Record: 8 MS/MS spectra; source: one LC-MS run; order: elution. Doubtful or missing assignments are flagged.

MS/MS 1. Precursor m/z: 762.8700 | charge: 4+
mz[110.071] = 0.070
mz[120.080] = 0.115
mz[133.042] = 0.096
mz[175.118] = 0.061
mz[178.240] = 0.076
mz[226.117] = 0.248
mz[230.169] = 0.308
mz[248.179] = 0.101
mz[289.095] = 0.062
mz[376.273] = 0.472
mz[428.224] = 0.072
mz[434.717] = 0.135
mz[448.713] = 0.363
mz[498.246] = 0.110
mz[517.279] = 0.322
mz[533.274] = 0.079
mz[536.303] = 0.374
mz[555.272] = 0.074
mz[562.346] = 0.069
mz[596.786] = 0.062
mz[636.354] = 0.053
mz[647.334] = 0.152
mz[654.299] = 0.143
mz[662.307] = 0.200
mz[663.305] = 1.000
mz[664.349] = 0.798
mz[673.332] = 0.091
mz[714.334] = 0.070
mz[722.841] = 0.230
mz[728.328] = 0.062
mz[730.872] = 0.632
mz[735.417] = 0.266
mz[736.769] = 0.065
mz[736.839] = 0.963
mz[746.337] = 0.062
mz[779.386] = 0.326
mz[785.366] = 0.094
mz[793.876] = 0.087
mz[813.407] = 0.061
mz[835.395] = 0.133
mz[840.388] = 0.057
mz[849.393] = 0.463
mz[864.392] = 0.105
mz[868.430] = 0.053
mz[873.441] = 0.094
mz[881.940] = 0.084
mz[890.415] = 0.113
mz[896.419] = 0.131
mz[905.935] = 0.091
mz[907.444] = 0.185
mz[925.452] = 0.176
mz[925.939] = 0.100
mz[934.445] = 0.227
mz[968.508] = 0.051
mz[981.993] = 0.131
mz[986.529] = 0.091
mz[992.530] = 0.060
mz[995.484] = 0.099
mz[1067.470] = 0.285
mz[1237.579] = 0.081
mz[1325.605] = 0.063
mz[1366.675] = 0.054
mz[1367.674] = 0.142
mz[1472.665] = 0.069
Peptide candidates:
1) [TMT6plex]-QGSC[Carbamidomethyl]PHVNTDFPQLGLC[Carbamidomethyl]QDQC[Carbamidomethyl]K[TMT6plex] picked at isotope +1 - near certain, 99%
Modified residues: a TMT 6/10/11-plex tag on the N-terminus, carbamidomethylation on C4, carbamidomethylation on C17, carbamidomethylation on C21 and a TMT 6/10/11-plex tag on K22
Backbone bonds with an ion: 15 of 21
Protein: WAP four-disulfide core domain protein 2 (WFDC2, A0ABI8A4Y9)
Order not shown by the fragments: Q1-C4, P5-H6, T9-D10, D19-Q20
Fragment ions:
y1	376.273
y2	536.303
y4	779.386
y5	907.444
y6	1067.470
y8	1237.579
b4	662.307
b6	896.419
b6++	448.713
b7	995.484
b7++	498.246
b8++	555.272
b10	1325.605
b10++	663.305
b11	1472.665
b11++	736.839
b12++	785.366
b13++	849.393
b14++	905.935
b15++	934.445
y3-NH3	647.334
y5-NH3	890.415
b9-H2O++	596.786
b10-H2O++	654.299
b11-NH3++	728.328
b13-H2O++	840.388
b15-NH3++	925.939
a6	868.430
PQ internal	226.117
C[Carbamidomethyl]Q internal	289.095
immonium H	110.071
immonium F	120.080
immonium C(cam)	133.042
tag ion	230.169

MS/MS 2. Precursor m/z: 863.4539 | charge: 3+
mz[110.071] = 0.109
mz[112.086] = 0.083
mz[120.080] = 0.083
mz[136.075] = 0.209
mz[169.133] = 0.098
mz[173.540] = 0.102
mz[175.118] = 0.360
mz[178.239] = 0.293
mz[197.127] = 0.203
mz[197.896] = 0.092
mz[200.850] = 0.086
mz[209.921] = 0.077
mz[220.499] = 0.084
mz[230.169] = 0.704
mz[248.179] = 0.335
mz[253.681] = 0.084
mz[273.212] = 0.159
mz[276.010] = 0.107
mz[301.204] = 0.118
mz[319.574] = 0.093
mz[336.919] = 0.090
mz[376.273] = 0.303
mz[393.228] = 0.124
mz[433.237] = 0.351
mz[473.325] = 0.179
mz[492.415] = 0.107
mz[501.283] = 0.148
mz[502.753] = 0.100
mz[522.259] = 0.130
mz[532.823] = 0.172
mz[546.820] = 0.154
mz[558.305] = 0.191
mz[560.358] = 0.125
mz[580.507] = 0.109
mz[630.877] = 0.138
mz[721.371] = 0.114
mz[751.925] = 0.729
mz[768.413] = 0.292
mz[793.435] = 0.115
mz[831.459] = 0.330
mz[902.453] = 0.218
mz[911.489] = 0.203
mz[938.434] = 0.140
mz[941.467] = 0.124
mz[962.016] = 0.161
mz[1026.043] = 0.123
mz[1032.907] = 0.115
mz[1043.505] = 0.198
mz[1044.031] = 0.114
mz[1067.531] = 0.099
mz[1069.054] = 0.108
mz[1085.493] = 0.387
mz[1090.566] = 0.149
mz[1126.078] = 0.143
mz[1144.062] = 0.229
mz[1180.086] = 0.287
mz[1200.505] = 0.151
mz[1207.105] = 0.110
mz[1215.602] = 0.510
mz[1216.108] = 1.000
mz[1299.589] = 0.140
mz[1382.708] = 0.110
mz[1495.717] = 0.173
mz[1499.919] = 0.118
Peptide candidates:
1) [TMT6plex]-AAEGARPPLPVVDFGNTQEAYR picked at isotope +1 - very likely, 90%
Modified residues: a TMT 6/10/11-plex tag on the N-terminus
Backbone bonds with an ion: 10 of 21
Protein: Proline dehydrogenase (LOC101100421, A0ABI8AJQ0)
Order not shown by the fragments: A2-E3, A5-R6, P7-L9, P10-V11, G15-Y21
Fragment ions:
y1	175.118
y8	938.434
y9	1085.493
y10	1200.505
y11	1299.589
y13	1495.717
y19++	1044.031
y21++	1144.062
b1	301.204
b3	501.283
b4	558.305
b6++	393.228
b9++	546.820
b13++	751.925
b21++	1207.105
b6-NH3	768.413
b7-NH3++	433.237
a1	273.212
immonium R-NH3	112.086
immonium F	120.080
immonium Y	136.075
tag ion	230.169

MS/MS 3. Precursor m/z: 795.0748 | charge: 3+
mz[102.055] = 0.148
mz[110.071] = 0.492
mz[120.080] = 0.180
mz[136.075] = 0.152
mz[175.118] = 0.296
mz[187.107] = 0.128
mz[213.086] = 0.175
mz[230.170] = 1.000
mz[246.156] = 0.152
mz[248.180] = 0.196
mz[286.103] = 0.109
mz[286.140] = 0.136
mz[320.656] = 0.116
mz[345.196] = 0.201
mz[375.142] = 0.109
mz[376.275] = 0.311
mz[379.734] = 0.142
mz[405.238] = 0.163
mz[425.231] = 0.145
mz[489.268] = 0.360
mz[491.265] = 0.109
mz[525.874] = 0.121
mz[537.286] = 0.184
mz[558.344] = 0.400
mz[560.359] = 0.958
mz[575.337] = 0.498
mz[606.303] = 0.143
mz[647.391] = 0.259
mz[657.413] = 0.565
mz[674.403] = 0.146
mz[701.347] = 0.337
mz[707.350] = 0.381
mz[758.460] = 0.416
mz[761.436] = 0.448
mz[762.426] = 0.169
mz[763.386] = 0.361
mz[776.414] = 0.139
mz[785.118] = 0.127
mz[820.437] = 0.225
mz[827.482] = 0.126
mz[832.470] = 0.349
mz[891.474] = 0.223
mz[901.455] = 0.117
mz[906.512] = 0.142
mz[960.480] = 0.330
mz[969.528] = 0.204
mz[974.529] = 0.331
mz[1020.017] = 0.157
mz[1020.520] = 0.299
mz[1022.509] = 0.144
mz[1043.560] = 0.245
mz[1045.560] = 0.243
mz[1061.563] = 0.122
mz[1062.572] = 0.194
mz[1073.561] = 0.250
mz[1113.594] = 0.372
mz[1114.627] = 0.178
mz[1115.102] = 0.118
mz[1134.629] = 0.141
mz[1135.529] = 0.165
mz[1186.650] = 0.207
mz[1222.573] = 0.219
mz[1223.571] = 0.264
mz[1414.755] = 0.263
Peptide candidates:
1) [TMT6plex]-LSGAVTSESVSDEAITQTMAR picked at isotope +1 - near certain, 99%
Modified residues: a TMT 6/10/11-plex tag on the N-terminus
Backbone bonds with an ion: 13 of 20
Protein: Threonine synthase-like 2 (THNSL2, A0ABI7W0C8)
Order not shown by the fragments: L1-A4, S7-E8, S11-D12, Q17-M19
Fragment ions:
y1	175.118
y2	246.156
y5	606.303
y6	707.350
y7	820.437
y8	891.474
y9	1020.520
y11	1222.573
b4	558.344
b5	657.413
b6	758.460
b8	974.529
b9	1061.563
b7-H2O	827.482
b9-H2O	1043.560
immonium E	102.055
tag ion	230.170
b9 isotope	1062.572
y11 isotope	1223.571

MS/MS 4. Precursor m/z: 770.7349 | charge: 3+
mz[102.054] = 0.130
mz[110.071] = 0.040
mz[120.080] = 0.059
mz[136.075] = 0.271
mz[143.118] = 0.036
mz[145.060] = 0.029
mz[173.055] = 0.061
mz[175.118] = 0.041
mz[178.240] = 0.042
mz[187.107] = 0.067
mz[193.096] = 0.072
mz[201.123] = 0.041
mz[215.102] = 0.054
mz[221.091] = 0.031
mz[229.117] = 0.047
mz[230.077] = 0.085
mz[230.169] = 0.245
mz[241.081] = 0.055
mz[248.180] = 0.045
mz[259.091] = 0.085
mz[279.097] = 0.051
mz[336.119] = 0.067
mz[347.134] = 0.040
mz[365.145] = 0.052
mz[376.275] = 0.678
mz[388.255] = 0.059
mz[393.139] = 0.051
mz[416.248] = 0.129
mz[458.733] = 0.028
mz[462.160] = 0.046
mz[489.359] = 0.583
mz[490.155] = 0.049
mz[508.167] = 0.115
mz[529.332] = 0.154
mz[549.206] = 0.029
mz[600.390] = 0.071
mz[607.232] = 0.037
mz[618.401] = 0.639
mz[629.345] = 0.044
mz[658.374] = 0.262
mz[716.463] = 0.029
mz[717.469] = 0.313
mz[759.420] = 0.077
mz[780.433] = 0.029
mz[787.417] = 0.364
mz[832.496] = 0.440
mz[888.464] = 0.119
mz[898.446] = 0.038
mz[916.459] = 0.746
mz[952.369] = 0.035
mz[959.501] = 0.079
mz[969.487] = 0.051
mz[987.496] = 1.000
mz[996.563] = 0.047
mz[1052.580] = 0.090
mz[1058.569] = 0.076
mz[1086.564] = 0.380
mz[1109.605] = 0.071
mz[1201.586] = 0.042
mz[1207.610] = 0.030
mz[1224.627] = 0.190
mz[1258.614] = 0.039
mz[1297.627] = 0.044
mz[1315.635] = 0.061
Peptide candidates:
1) [TMT6plex]-WIEEEAVN[Deamidated]GGYDVEIK[TMT6plex] - near certain, 99%
Modified residues: a TMT 6/10/11-plex tag on the N-terminus, deamidation on N8 and a TMT 6/10/11-plex tag on K16
Backbone bonds with an ion: 15 of 15
Protein: Dimethylglycine dehydrogenase (DMGDH, A0ABI7YBQ1)
Order not shown by the fragments: none
Fragment ions:
y1	376.275
y2	489.359
y3	618.401
y4	717.469
y5	832.496
y7	1052.580
y8	1109.605
y9	1224.627
b1	416.248
b2	529.332
b3	658.374
b4	787.417
b5	916.459
b6	987.496
b7	1086.564
b8	1201.586
b9	1258.614
b10	1315.635
y3-H2O	600.390
y9-NH3	1207.610
b5-H2O	898.446
b6-H2O	969.487
b10-H2O	1297.627
a1	388.255
a4	759.420
a5	888.464
a6	959.501
a7	1058.569
N[Deamidated]G-CO internal	145.060
N[Deamidated]G internal	173.055
VN[Deamidated]-CO internal	187.107
GY-CO internal	193.096
VE-CO internal	201.123
VN[Deamidated] internal	215.102
GY internal	221.091
VE internal	229.117
N[Deamidated]GG internal	230.077
EE-H2O internal	241.081
EE internal	259.091
YD internal	279.097
GYD internal	336.119
N[Deamidated]GGY internal	393.139
immonium E	102.054
immonium Y	136.075
tag ion	230.169

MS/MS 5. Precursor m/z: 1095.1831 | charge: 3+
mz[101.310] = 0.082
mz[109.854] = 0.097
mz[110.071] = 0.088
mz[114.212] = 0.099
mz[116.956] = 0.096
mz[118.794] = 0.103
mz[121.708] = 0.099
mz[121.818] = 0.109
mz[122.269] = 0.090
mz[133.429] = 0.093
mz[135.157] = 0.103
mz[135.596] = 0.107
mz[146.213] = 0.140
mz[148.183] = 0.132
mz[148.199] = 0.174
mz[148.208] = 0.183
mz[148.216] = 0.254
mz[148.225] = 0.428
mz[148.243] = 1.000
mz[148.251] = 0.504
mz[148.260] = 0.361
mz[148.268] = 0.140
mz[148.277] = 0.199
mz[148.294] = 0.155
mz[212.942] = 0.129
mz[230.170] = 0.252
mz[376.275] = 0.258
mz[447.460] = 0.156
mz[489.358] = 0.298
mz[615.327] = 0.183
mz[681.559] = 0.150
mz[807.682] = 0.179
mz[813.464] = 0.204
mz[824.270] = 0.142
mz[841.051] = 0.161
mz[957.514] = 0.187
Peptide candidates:
1) [TMT6plex]-N[Deamidated]GVNVVSGPVFDSDYDGC[Carbamidomethyl]YDSSETLK[TMT6plex] - toss-up, 50%
2) [TMT6plex]-NGVN[Deamidated]VVSGPVFDSDYDGC[Carbamidomethyl]YDSSETLK[TMT6plex] - long shot, 10%
Localization is not certain.
Fragment ions for the leading candidate:
y1	376.275
y2	489.358
b4	615.327
b6	813.464
b8	957.514
tag ion	230.170

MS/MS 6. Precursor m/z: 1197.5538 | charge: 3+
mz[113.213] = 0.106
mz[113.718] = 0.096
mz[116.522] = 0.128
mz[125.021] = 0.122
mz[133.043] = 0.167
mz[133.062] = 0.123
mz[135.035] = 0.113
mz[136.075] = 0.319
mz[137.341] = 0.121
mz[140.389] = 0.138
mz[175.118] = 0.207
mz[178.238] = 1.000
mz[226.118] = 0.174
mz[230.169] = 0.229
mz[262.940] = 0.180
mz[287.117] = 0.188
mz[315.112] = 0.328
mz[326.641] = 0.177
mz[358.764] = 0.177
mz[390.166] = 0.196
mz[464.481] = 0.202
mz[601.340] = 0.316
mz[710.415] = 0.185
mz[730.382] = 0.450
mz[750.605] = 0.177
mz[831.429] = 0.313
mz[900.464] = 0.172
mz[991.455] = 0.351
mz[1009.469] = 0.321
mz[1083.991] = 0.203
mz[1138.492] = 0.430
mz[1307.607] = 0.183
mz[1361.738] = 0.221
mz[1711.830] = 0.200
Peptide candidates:
1) [TMT6plex]-EELETC[Carbamidomethyl]M[Oxidation]INQAPGC[Carbamidomethyl]PEYSILSFMGAFHGR picked at isotope +1 - very likely, 90%
Modified residues: a TMT 6/10/11-plex tag on the N-terminus, carbamidomethylation on C6, oxidation on M7 and carbamidomethylation on C14
Backbone bonds with an ion: 8 of 28
Protein: 4-aminobutyrate aminotransferase, mitochondrial (ABAT, A0ABI7WPM3)
Order not shown by the fragments: E1-L3, I8-C14, P15-L20, S21-G28
Fragment ions:
y1	175.118
y9	1009.469
y15	1711.830
b3	601.340
b4	730.382
b5	831.429
b6	991.455
b7	1138.492
APG internal	226.118
PGC[Carbamidomethyl] internal	315.112
PEY internal	390.166
immonium C(cam)	133.043
immonium Y	136.075
tag ion	230.169

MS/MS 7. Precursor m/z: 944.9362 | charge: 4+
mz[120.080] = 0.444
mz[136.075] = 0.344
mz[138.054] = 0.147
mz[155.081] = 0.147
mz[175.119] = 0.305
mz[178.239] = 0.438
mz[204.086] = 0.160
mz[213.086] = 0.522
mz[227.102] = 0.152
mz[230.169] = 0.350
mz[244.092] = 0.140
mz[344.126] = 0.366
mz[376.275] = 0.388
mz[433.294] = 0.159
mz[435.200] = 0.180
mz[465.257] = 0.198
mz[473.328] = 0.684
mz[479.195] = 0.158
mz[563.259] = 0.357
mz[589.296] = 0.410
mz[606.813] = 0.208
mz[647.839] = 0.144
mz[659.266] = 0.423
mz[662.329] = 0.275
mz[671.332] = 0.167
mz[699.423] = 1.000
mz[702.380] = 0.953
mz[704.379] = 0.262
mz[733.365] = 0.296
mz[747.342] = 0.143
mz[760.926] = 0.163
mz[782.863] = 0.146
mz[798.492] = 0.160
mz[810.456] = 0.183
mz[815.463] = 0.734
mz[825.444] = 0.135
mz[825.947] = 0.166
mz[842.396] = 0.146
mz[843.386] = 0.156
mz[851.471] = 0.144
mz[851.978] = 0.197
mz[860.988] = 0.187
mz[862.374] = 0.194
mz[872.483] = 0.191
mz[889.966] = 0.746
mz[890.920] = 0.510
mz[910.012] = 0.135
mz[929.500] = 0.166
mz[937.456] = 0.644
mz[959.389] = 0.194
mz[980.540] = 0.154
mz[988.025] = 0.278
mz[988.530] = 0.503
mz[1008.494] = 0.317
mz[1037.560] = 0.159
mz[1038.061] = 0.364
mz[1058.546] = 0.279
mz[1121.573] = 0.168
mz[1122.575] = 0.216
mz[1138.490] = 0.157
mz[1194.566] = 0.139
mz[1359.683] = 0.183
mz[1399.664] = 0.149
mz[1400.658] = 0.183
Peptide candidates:
1) [TMT6plex]-AGC[Carbamidomethyl]ALLGGETAEMPDMYPPGEYDLAGFAVGAMER picked at isotope +1 - very likely, 90%
Modified residues: a TMT 6/10/11-plex tag on the N-terminus and carbamidomethylation on C3
Backbone bonds with an ion: 16 of 33
Protein: Trifunctional purine biosynthetic protein adenosine-3 (GART, A0ABI7YY15)
Order not shown by the fragments: A1-A4, T10-E12, M13-E21, Y22-D23, G26-F27, G30-A31, M32-E33
Fragment ions:
y1	175.119
y3	435.200
y5	563.259
y6	662.329
y7	733.365
y9	937.456
y10	1008.494
y11	1121.573
y13	1399.664
b4	589.296
b5	702.380
b6	815.463
b7	872.483
b8	929.500
b9	1058.546
b12	1359.683
GGE internal	244.092
MPD internal	344.126
PPGEYD internal	659.266
immonium F	120.080
immonium Y	136.075
tag ion	230.169
y11 isotope	1122.575
y13 isotope	1400.658

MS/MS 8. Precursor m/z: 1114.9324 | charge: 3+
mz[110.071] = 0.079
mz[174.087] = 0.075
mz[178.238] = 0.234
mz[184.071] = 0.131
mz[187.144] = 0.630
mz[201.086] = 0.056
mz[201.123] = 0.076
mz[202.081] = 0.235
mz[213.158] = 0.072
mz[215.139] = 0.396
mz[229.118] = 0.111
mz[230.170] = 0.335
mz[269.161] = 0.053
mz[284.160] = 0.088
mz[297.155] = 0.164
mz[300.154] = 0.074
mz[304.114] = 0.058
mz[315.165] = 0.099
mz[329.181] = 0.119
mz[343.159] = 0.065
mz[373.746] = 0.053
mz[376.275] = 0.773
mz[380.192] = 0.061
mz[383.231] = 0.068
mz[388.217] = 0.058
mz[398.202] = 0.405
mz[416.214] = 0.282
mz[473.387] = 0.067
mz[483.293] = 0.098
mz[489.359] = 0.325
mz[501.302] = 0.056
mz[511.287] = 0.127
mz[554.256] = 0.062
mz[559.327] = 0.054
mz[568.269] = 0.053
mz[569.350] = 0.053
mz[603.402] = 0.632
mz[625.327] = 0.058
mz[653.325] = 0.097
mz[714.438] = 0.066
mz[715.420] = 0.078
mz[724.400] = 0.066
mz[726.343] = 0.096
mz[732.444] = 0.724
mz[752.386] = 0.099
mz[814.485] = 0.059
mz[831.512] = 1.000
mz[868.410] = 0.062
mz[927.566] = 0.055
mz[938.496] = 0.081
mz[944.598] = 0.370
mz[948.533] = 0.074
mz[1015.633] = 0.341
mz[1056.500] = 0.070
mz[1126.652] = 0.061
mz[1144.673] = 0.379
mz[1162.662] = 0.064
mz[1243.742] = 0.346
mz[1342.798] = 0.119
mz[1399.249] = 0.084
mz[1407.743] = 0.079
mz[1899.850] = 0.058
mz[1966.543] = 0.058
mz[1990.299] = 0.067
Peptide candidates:
1) TLNSISTSTDAASVVHSTDLVVEAIVENLK[TMT6plex] - near certain, 99%
Modified residues: a TMT 6/10/11-plex tag on K30
Backbone bonds with an ion: 14 of 29
Protein: 3-hydroxyacyl-CoA dehydrogenase (HADH, A0ABI7YAW0)
Order not shown by the fragments: T1-L2, S6-V15, H16-V21
Fragment ions:
y1	376.275
y2	489.359
y3	603.402
y4	732.444
y5	831.512
y6	944.598
y7	1015.633
y8	1144.673
y9	1243.742
y15++	948.533
y25++	1407.743
b2	215.139
b3	329.181
b4	416.214
y4-H2O	714.438
y4-NH3	715.420
y5-NH3	814.485
y6-NH3	927.566
b4-H2O	398.202
b5-H2O	511.287
a2	187.144
a4	388.217
NS-CO internal	174.087
NS-H2O internal	184.071
EA internal	201.086
SI internal	201.123
NS internal	202.081
LV internal	213.158
DL internal	229.118
LNS-H2O internal	297.155
VEA internal	300.154
STD internal	304.114
LNS internal	315.165
VEN internal	343.159
immonium H	110.071
tag ion	230.170

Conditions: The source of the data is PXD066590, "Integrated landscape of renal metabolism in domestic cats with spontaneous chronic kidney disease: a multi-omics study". Taxon: Felis catus. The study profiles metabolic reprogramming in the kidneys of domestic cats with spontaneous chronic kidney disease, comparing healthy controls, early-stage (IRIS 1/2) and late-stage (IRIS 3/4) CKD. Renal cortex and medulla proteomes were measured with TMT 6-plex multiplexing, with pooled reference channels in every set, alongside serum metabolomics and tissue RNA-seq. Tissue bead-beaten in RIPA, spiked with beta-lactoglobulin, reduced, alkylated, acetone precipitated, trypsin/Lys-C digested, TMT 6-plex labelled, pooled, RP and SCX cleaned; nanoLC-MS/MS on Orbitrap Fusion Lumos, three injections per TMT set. The sample: material: kidney cortex. The digestion used trypsin. MS used: Orbitrap Fusion Lumos.